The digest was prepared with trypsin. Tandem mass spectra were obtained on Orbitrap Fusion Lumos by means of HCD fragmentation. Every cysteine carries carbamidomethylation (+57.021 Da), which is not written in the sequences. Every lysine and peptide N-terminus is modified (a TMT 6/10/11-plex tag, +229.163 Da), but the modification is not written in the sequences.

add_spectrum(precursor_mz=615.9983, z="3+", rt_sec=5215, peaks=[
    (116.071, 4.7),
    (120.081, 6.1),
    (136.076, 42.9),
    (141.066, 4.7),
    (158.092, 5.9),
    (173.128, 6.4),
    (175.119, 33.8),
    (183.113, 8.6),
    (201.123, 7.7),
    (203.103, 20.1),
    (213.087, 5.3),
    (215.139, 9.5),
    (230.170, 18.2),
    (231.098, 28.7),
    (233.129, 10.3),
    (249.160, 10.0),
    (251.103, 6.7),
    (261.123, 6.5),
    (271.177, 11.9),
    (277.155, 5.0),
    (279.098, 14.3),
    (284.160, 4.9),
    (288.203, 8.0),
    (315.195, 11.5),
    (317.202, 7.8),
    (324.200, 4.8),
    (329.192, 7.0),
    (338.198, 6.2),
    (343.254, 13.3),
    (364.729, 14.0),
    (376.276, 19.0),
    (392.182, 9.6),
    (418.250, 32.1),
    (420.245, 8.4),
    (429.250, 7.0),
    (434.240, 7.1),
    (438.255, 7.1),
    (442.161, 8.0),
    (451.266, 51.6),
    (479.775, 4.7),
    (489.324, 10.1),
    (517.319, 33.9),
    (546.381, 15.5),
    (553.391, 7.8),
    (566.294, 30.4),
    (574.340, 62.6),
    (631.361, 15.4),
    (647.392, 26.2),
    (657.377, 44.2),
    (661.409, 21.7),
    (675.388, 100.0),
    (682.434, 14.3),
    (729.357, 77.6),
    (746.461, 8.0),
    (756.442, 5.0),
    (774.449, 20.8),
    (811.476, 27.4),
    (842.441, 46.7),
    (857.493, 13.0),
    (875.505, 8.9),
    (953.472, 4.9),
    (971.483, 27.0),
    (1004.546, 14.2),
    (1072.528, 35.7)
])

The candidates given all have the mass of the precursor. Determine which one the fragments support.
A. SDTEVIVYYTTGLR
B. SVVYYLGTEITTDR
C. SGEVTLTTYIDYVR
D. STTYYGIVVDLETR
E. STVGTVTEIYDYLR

It's E: STVGTVTEIYDYLR. b and y ions with a match: 4 for A, 2 for B, 2 for C, 4 for D and 16 for E.

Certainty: 99%
Peak annotations:
136.076,immonium Y
158.092,y1-NH3
173.128,internal TV-CO
175.119,y1
183.113,internal TV-H2O
201.123,internal TV
203.103,internal TE-CO
213.087,internal TE-H2O
230.170,cleaved tag
231.098,internal TE
249.160,internal IY-CO
251.103,internal YD-CO
271.177,y2-NH3
277.155,internal IY
279.098,internal YD
288.203,y2
317.202,b1
392.182,internal IYD
418.250,b2
434.240,y3-NH3
442.161,internal YDY
451.266,y3
489.324,a3
517.319,b3
566.294,y4
574.340,b4
647.392,a5
657.377,b5-H2O
675.388,b5
729.357,y5
746.461,a6
756.442,b6-H2O
774.449,b6
842.441,y6
857.493,b7-H2O
875.505,b7
953.472,y7-H2O
971.483,y7
1004.546,b8
1072.528,y8